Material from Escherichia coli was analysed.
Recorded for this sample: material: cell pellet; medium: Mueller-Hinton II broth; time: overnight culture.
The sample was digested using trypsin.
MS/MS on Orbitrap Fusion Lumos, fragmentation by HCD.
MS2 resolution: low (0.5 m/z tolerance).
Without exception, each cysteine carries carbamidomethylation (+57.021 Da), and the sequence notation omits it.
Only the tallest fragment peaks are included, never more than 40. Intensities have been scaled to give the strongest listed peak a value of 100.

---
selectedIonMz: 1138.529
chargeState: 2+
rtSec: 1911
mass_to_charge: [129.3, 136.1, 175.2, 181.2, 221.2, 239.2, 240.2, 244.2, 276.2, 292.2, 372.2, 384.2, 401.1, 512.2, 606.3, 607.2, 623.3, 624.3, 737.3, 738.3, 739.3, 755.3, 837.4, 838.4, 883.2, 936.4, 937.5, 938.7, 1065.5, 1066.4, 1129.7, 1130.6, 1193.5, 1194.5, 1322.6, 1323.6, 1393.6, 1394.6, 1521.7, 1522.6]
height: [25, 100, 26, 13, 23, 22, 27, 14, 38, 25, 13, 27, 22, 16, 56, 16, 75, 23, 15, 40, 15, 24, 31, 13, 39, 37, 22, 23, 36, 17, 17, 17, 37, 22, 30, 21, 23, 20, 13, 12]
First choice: YGYQKDQAEKEVVDW[Dioxidation]ETR
Certainty: 0.85
Modifications: dioxidation on W15; Calculated monoisotopic mass: 2275.0393 Da; Matched intensity: 63%; Bond coverage: 14 of 17; From protein: UPF0337 protein YjbJ (yjbJ, P68207); Residues: 47-64; Neutral mass: 2275.043 Da; Stretches of unproven order: Y1-G2, K5-D6, W15-E16
Identified fragments:
- 623.3: y4
- 606.3: b10++
- 738.3: y5
- 883.2: y14++
- 276.2: y2
- 1193.5: y9
- 936.4: y7
- 1065.5: y8
- 837.4: y6
- 1322.6: y10
- 384.2: b3
- 175.2: y1
- 755.3: b6
- 221.2: b2
- 624.3: y4 isotope
- 1393.6: y11
- 1394.6: y11 isotope
- 1129.7: parent-H2O++
- 512.2: b4
- 739.3: y5 isotope
- 737.3: b6-H2O
- 838.4: y6 isotope
- 1521.7: y12
- 1522.6: y12 isotope